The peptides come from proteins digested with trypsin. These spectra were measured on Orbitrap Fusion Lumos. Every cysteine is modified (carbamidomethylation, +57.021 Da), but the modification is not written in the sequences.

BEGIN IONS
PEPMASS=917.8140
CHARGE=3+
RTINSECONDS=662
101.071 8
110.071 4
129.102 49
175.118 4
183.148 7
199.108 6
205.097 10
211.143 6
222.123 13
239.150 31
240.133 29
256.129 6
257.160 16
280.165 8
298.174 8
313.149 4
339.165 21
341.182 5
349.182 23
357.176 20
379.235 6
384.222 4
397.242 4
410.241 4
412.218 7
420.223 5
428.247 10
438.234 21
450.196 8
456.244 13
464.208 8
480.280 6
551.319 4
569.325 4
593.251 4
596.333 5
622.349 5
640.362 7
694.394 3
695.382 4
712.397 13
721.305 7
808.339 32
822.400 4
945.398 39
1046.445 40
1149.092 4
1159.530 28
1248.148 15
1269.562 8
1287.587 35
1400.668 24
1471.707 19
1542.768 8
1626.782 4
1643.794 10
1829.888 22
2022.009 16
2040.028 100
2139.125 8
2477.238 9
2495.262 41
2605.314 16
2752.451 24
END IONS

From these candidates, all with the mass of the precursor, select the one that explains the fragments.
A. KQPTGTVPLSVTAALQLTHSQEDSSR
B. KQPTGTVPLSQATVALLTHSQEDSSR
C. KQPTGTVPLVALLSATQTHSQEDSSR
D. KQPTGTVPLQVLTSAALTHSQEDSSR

(A)

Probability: 0.99
Fragment matches:
immonium Q	101.071
immonium H	110.071
y1	175.118
int PL-28	183.148
int PT	199.108
int PL	211.143
b2-18	239.150
b2-17	240.133
int PTG	256.129
b2	257.160
int TVP-18	280.165
int TVP	298.174
y3	349.182
int PTGT	357.176
int AALQ	384.222
int VPLS	397.242
b4-17	438.234
int PTGTV	456.244
y4	464.208
int PLSVTA	569.325
y5	593.251
b12-18^2	596.333
b7	712.397
y6	721.305
y7	808.339
y15^2	822.400
y8	945.398
y9	1046.445
y22^2	1149.092
y10	1159.530
y11	1287.587
y12	1400.668
y13	1471.707
y15	1643.794
y17	1829.888
y19-18	2022.009
y19	2040.028
y24-18	2477.238
y24	2495.262
y25-18	2605.314